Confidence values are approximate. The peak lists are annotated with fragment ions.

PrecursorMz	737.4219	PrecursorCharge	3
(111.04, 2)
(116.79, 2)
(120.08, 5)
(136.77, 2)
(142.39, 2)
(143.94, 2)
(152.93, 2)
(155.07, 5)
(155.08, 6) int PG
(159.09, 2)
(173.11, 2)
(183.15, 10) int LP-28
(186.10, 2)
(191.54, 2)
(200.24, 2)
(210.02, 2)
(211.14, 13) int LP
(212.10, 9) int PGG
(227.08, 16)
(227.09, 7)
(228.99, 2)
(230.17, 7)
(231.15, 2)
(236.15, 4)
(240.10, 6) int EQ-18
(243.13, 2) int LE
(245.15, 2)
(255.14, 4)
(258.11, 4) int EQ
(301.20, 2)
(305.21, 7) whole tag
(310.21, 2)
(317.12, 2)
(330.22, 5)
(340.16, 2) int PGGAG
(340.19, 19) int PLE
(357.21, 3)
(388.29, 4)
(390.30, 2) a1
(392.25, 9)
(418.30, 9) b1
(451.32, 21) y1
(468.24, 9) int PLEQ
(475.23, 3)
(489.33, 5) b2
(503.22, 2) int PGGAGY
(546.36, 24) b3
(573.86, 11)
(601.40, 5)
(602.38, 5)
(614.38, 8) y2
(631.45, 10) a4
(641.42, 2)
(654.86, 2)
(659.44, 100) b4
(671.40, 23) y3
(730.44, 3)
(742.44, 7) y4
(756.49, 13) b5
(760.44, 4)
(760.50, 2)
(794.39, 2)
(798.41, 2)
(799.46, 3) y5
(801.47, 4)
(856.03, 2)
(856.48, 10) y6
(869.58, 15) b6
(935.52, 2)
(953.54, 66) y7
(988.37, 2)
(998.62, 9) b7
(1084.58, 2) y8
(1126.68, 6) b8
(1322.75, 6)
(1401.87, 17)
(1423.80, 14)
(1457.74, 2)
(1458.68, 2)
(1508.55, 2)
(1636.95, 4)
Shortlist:
#1 [TMTpro]-LAGLPLEQMPGGAGYK[TMTpro] [99%]
Chemical formula: C88[13C]14H166N20[15N]4O27S; Mass error: +0.6 ppm; Bond coverage: 15 of 15; Cleavage: one end was not made by the enzyme

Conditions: Digestion: trypsin. For these measurements the instrument was Orbitrap Exploris 480. These are deconvoluted peaks, so an ion of higher charge, the precursor included, can appear at its 1+ m/z.